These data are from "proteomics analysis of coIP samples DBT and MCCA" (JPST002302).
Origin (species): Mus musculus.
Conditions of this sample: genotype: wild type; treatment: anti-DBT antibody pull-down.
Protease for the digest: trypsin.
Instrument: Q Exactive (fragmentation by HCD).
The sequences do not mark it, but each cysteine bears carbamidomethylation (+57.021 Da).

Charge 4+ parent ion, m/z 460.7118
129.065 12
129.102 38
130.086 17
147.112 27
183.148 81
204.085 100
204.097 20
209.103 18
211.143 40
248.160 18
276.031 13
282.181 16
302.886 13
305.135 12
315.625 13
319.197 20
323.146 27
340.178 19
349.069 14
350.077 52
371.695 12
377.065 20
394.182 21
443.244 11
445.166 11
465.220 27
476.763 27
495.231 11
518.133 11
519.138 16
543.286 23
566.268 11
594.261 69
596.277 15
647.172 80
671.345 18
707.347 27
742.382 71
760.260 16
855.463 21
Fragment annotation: 147.112 -> y1 +K; 248.160 -> y2 +T; 319.197 -> y3 +A; 543.286 -> y5 +SH; 671.345 -> y6 +Q; 742.382 -> y7 +A; 371.695 -> y7(2+); 855.463 -> y8 +L; 476.763 -> y9(2+) +P; 323.146 -> b3 +GQH; 394.182 -> b4 +A; 465.220 -> b5 +A; 647.172 -> b6 +E[+52.9115]; 760.260 -> b7 +I; 129.102 -> y1-H2O; 130.086 -> y1-NH3; 305.135 -> b3-H2O; 183.148 -> PL-CO internal; 209.103 -> HA internal; 211.143 -> PL internal; 282.181 -> PLA internal
Best match: GQHAAEIQPLAQSHATK and an iron(III) ion in place of three protons (+52.911 Da), position not fixed by the fragments (prob. 0.90)
Source protein: Myoglobin (Mb, P04247)
Observed mass: 1838.818 Da